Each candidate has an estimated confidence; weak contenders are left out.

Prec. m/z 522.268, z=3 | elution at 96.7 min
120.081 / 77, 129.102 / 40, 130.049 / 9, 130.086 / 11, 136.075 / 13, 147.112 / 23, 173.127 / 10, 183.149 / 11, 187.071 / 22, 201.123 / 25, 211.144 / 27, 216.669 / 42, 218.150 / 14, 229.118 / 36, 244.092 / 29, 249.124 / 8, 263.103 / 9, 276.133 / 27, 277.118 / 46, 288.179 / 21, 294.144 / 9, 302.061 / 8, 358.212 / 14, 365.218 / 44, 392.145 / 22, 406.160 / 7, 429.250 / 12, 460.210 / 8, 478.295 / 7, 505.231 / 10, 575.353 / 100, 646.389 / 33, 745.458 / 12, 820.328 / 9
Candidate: LDFEEGEVAPLFAK, confident
Monoisotopic mass: 1563.7821 Da; Backbone bonds with an ion: 9 of 13; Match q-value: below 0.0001; From protein: 2-isopropylmalate synthase (leuA, A0AAX1K392); Protein positions: 345-358; Protein's organism: Streptococcus mutans; Neutral mass: 1563.782 Da
Matched peaks: 120.081 -> Imm-F, 129.102 -> y1-H2O, 130.086 -> y1-NH3, 147.112 -> y1, 183.149 -> PL-CO internal, 187.071 -> EG internal, 201.123 -> a2, 211.144 -> PL internal, 218.150 -> y2, 229.118 -> b2, 249.124 -> FE-CO internal, 263.103 -> DF internal, 277.118 -> FE internal, 288.179 -> y5++, 358.212 -> PLF internal, 365.218 -> y3, 392.145 -> DFE internal, 406.160 -> FEE internal, 429.250 -> y8-NH3++, 478.295 -> y4, 505.231 -> b4, 575.353 -> y5, 646.389 -> y6, 745.458 -> y7, 820.328 -> b7

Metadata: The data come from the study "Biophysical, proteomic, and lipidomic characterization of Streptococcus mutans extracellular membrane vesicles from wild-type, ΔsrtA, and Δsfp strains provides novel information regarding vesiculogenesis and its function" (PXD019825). Sample from Streptococcus mutans serotype C. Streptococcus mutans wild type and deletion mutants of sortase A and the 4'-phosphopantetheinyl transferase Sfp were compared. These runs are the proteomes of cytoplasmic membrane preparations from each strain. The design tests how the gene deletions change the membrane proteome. Bligh and Dyer protein extraction, trypsin/Lys-C digestion, nanoLC on C18 with a 260 min gradient, Q Exactive HF Orbitrap, label-free, data-dependent acquisition. The proteins had been digested by trypsin. What were the spectra measured on? Q Exactive HF.